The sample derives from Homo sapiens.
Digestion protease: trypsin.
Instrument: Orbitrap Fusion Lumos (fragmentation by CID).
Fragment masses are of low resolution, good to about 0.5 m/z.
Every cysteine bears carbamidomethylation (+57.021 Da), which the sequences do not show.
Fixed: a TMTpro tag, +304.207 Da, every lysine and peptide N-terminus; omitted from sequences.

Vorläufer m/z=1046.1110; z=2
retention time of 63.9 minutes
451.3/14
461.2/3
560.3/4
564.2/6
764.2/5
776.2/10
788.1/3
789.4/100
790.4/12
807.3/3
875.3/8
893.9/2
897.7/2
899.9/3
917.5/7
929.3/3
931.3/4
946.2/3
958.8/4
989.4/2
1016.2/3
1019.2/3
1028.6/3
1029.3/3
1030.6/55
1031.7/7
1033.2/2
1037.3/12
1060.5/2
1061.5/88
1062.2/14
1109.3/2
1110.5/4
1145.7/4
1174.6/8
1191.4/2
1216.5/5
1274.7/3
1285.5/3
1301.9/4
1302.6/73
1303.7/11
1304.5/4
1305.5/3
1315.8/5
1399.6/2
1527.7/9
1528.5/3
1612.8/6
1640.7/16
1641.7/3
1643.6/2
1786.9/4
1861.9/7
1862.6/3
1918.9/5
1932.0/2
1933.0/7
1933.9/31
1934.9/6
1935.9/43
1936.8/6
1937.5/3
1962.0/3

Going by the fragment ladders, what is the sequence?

Neutral mass 2090.207 Da (precursor m/z 1046.1110, 2+).

y ladder (C-terminus first), start = water + proton (19.018):
y1 451.3: +432.3 = K(+304.21)
y2 564.2: +112.9 = L/I
y4 789.4: +225.2 = tentatively P + Q, order unknown
y5 917.5: +128.1 = Q
y6 1030.6: +113.1 = L/I
y7 1145.7: +115.1 = D
y8 1216.5: +70.8 = A
y9 1315.8: +99.3 = V
Beyond the last y ion, up to the whole peptide (MH+): 775.4 = an unresolved gap

Reading from the N-terminal end, the b series starts at a proton (1.007):
b1 461.2: +460.2 = R with the terminal +304.21
b3 776.2: +315.0 = tentatively E + W, order unknown
b4 875.3: +99.1 = V
b5 946.2: +70.9 = A
b6 1061.5: +115.3 = D
b7 1174.6: +113.1 = L/I
b8 1302.6: +128.0 = Q
b9 1399.6: +97.0 = P
b10 1527.7: +128.1 = Q
b11 1640.7: +113.0 = L/I
MH+ - H2O - last b ion: 432.5 = K(+304.21)

Sequence with mass gaps: R[gap 315.0]VADLQPQLK. I and L are not distinguished.

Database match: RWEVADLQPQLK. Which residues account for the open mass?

The gap of 315.0 is WE, calculated 315.122.
Whole peptide: calculated 2090.213 Da, measured 2090.207.

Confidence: 99%
Fragment assignments:
y1	451.3
y2	564.2
y4	789.4
y5	917.5
y6	1030.6
y7	1145.7
y8	1216.5
y9	1315.8
b1	461.2
b3	776.2
b4	875.3
b5	946.2
b6	1061.5
b7	1174.6
b8	1302.6
b9	1399.6
b10	1527.7
b11	1640.7
b5-NH3	929.3
b8-NH3	1285.5
parent-H2O^2	1037.3
y4 iso1	790.4
y6 iso1	1031.7
b8 iso1	1303.7
b10 iso1	1528.5
b11 iso1	1641.7